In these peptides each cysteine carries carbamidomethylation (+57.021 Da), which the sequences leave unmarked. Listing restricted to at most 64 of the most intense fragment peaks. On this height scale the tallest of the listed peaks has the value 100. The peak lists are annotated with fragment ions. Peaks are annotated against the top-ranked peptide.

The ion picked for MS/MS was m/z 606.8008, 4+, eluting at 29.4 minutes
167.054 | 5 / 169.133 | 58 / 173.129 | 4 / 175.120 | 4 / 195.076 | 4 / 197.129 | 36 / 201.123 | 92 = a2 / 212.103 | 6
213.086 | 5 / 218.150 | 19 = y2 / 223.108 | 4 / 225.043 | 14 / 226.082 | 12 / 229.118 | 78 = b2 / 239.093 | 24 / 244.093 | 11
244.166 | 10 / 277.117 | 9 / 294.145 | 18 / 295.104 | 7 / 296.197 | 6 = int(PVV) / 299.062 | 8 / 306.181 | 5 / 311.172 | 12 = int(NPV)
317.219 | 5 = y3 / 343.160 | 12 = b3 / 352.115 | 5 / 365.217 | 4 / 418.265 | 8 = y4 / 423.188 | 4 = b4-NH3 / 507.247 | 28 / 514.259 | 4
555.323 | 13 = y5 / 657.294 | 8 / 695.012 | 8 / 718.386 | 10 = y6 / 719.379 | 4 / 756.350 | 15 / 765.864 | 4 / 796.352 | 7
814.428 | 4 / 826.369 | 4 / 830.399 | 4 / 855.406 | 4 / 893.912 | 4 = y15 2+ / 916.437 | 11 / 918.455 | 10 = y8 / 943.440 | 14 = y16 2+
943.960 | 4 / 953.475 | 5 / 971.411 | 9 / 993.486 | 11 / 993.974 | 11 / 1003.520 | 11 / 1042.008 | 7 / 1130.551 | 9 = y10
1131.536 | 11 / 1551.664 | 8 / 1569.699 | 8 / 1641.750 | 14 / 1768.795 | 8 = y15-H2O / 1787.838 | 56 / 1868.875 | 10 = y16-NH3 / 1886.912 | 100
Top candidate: VENPVVEQQRDPDEAYHTVAK
Certainty: 99%
Lower-ranked matches: none in contention
Modifications: none
Formula: C104H162N30O37
Calculated monoisotopic mass: 2423.1717 Da
Precursor mass error: +1.0 ppm
Backbone bonds with an ion: 11 of 20
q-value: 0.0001
Organism: Sordaria macrospora
Order taken from the database: V1-E2, P4-V5, E7-D11, P12-D13, E14-A15, A20-K21

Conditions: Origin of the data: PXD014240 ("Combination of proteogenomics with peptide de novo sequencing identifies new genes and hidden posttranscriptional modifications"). The specimen is from Sordaria macrospora. Experimental condition: strain: R19027 (wild type); genotype: wild type; genome: PRJNA391581; material: mycelium; time: 7 days; medium: BMM liquid medium; method: trypsin digestion, pH 8. Digestion of the proteins employed trypsin.